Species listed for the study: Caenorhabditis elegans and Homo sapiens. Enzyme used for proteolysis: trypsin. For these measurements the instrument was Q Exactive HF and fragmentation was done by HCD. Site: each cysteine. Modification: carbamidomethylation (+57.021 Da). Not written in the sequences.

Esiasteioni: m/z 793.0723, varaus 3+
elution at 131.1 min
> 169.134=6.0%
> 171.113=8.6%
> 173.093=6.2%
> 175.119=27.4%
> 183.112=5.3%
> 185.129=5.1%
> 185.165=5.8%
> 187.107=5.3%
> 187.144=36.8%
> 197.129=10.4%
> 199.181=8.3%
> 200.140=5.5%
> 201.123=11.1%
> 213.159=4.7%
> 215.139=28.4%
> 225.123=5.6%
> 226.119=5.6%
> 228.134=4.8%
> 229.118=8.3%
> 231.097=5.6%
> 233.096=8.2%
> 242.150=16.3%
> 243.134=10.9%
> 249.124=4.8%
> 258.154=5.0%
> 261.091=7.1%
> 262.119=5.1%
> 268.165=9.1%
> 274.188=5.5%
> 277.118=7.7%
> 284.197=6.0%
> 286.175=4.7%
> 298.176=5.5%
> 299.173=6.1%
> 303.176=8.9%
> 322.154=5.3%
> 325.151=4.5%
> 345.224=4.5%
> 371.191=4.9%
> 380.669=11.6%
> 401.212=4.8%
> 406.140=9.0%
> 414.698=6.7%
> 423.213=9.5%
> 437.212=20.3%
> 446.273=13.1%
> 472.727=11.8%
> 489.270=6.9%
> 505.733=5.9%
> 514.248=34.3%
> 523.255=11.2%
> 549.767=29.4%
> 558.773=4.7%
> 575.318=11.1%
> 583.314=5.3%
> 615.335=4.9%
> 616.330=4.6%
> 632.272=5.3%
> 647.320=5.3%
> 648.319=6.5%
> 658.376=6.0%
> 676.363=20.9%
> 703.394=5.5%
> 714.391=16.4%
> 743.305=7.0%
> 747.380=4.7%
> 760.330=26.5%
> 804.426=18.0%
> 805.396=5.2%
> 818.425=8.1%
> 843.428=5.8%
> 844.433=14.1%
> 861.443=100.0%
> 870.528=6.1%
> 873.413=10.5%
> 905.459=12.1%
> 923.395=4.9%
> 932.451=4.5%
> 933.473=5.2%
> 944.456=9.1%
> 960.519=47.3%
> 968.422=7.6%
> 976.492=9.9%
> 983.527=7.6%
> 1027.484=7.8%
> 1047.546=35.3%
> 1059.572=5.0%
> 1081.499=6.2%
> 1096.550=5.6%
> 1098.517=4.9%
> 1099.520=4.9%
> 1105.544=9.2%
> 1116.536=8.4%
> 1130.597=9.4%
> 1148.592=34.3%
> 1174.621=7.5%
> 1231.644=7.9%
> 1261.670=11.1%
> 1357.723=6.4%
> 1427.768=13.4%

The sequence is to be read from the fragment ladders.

Precursor (3+) at m/z 793.0723: neutral mass 2376.195 Da.

The y ladder begins at 19.018 (water plus a proton) and is read from the C-terminus:
y1 175.119: +156.101 = R
y2 274.188: +99.069 = V
y3 345.224: +71.036 = A
y4 446.273: +101.049 = T
y5 575.318: +129.045 = E
y6 676.363: +101.045 = T
y7 804.426: +128.063 = Q
y8 861.443: +57.017 = G
y9 960.519: +99.076 = V
y10 1047.546: +87.027 = S
y11 1148.592: +101.046 = T
y12 1261.670: +113.078 = L/I
Remaining mass between the last y ion and MH+: 1115.53 = an open gap

We read the b series from the N-terminus, starting from a proton (1.007):
b2 242.150: +241.143 = a gap that could be L/I + Q
b3 371.191: +129.041 = E
b5 632.272: +261.081 = a gap that could be C(+57.02) + T, or M(+15.99) + N
b6 760.330: +128.058 = Q
b7 873.413: +113.083 = L/I
b8 944.456: +71.043 = A
b10 1116.536: +172.080 = a gap that could be A + T

Result: <241.143>E<261.081>QLA<172.080>LTSVGQTETAVR, incomplete where a mass is shown. Each L may be isoleucine.

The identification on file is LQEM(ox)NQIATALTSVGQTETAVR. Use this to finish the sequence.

241.143 = LQ (calculated 241.143)
261.081 = M(ox)N (calculated 261.078)
172.080 = TA (calculated 172.085)
Total: 2376.195 Da calculated, 2376.195 Da from the precursor.

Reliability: secure
Peaks accounted for: 861.443 = y8, 960.519 = y9, 187.144 = internal LT-CO, 1047.546 = y10, 1148.592 = y11, 215.139 = internal LT, 175.119 = y1, 760.330 = b6, 676.363 = y6, 804.426 = y7, 242.150 = b2, 446.273 = y4, 575.318 = y5, 1261.670 = y12, 873.413 = b7, 197.129 = internal LT-H2O, 268.165 = internal IAT-H2O, 944.456 = b8, 171.113 = internal AV, 1116.536 = b10, 1027.484 = b9-H2O, 743.305 = b6-NH3, 173.093 = internal AT, 843.428 = y8-H2O, 225.123 = b2-NH3, 231.097 = internal TE, 274.188 = y2, 632.272 = b5, 187.107 = internal SV, 185.129 = internal IA, 371.191 = b3, 1098.517 = b10-H2O, 1099.520 = b10-NH3, 286.175 = internal IAT, 345.224 = y3